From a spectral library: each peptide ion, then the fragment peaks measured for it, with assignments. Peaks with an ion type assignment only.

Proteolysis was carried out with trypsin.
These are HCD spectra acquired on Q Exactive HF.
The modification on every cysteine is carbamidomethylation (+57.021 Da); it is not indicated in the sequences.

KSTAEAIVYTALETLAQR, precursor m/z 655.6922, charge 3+
102.055=5 <E immonium>
136.075=100 <Y immonium>
145.096=7 <TA-28 internal>
155.080=4 <TA-18 internal>
157.133=12 <AI-28 internal>
158.091=4 <y1-17>
173.091=10 <TA internal>
175.118=33 <y1>
185.127=11 <AI internal>
187.143=4 <TL-28 internal>
200.102=6 <AQ internal>
201.086=3 <AE internal>
215.138=9 <TL internal>
237.122=6 <YT-28 internal>
243.132=11 <LE internal>
247.106=25 <YT-18 internal>
265.116=5 <YT internal>
286.149=8 <y2-17>
303.175=18 <y2>
314.169=4 <EAI internal>
326.169=7 <LET-18 internal>
344.180=5 <LET internal>
351.193=5 <b7^2+>
357.184=6 <y3-17>
374.213=43 <y3>
400.727=6 <b8^2+>
487.297=24 <y4>
517.259=6 <b5>
523.777=20 <b10-18^2+>
532.783=7 <b10^2+>
559.295=10 <b11-18^2+>
673.383=6 <a7>
699.376=11 <y6-18>
701.379=53 <b7>
717.385=72 <y6>
772.447=4 <a8>
800.446=56 <b8>
812.459=5 <y7-18>
830.469=50 <y7>
883.494=4 <y8-18>
901.504=27 <y8>
963.508=13 <b9>
984.546=3 <y9-18>
1002.551=19 <y9>
1046.548=11 <b10-18>
1064.557=5 <b10>
1117.578=5 <b11-18>
1135.596=15 <b11>
1147.605=3 <y10-18>
1165.611=8 <y10>
Estimated confidence: almost certain

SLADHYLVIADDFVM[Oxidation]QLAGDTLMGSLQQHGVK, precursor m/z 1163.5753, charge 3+
101.071=19 <Q immonium>
110.071=20 <H immonium>
120.081=96 <F immonium>
136.075=11 <Y immonium>
147.113=22 <y1>
173.128=16 <a2>
185.127=13 <LA internal>
201.123=16 <b2>
242.149=14 <QL internal>
247.109=19 <VM[Oxidation] internal>
276.100=66 <M[Oxidation]Q internal>
302.096=24 <ADD internal>
303.201=46 <y3>
313.188=11 <QLA internal>
375.168=17 <VM[Oxidation]Q internal>
389.183=19 <M[Oxidation]QL internal>
415.179=15 <IADD internal>
440.263=43 <y4>
496.249=25 <a5>
524.245=31 <b5>
551.299=11 <y5-17>
568.320=16 <y5>
657.320=28 <b12^2+>
659.310=23 <a6>
687.307=45 <b6>
696.376=21 <y6>
730.847=28 <b13^2+>
780.385=13 <b14^2+>
780.890=15 <b14^2+ isotope>
782.378=17 <b7-18>
800.391=63 <b7>
809.459=16 <y7>
896.494=20 <y8>
899.458=100 <b8>
953.512=71 <y9>
965.470=12 <y18^2+>
974.481=15 <b17^2+>
1012.541=73 <b9>
1083.572=23 <b10>
1084.554=69 <y10>
1197.646=34 <y11>
1198.624=29 <b11>
1298.684=38 <y12>
1313.637=41 <b12>
1452.713=14 <y14-18>
1460.705=46 <b13>
1470.728=77 <y14>
1541.764=76 <y15>
1559.773=36 <b14>
Estimated confidence: almost certain

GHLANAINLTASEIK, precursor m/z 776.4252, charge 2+
102.055=7 <E immonium>
110.071=20 <H immonium>
129.102=40 <y1-18>
130.086=13 <y1-17>
147.112=25 <y1>
158.092=6 <AN-28 internal>
159.076=5 <AS internal>
167.092=25 <a2>
185.127=4 <LA internal>
186.087=4 <AN internal>
195.087=100 <b2>
197.127=7 <LT-18 internal>
200.138=5 <IN-28 internal>
215.138=4 <LT internal>
217.081=4 <SE internal>
228.133=5 <IN internal>
260.196=9 <y2>
290.160=6 <b3-18>
299.170=6 <LAN internal>
308.170=38 <b3>
379.207=9 <b4>
476.274=7 <y4>
547.306=6 <y5>
564.291=6 <b6>
648.356=7 <y6>
677.369=4 <b7>
857.477=4 <y8-18>
875.480=10 <y8>
988.560=5 <y9>
1173.637=6 <y11>
1244.678=14 <y12>
1357.764=8 <y13>
Estimated confidence: almost certain